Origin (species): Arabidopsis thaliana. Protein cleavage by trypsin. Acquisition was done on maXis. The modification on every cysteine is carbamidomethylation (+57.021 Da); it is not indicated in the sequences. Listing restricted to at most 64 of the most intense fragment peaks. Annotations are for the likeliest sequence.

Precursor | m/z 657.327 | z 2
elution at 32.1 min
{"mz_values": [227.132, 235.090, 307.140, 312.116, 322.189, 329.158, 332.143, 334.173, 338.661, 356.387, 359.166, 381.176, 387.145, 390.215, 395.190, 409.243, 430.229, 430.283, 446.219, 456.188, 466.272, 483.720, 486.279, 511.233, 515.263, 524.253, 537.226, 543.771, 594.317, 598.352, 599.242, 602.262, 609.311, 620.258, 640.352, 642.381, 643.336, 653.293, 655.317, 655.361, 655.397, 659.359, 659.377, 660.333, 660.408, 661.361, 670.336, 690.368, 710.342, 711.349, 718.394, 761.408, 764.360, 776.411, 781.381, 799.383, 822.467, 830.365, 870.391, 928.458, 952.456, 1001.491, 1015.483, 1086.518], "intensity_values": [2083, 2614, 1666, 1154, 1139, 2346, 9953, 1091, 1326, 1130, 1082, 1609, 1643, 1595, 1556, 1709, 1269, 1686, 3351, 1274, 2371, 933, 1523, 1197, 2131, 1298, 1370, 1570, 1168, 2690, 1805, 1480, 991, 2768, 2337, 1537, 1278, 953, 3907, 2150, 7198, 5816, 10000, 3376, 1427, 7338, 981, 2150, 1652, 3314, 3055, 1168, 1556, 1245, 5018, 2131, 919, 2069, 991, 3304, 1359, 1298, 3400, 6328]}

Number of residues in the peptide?
Length: 11 residues.

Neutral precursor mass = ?
1312.639 Da = 2 × (m/z − 1.00728).

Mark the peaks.
466.272: y3 +YRK; 710.342: y5 +DE; 781.381: y6 +A; 928.458: y7 +F; 1015.483: y8 +S; 1086.518: y9 +A; 543.771: y9++; 764.360: y6-NH3; 515.263: b5-H2O; 830.365: b8-H2O

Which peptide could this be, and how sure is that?
  NLASFADEYRK, probability 99%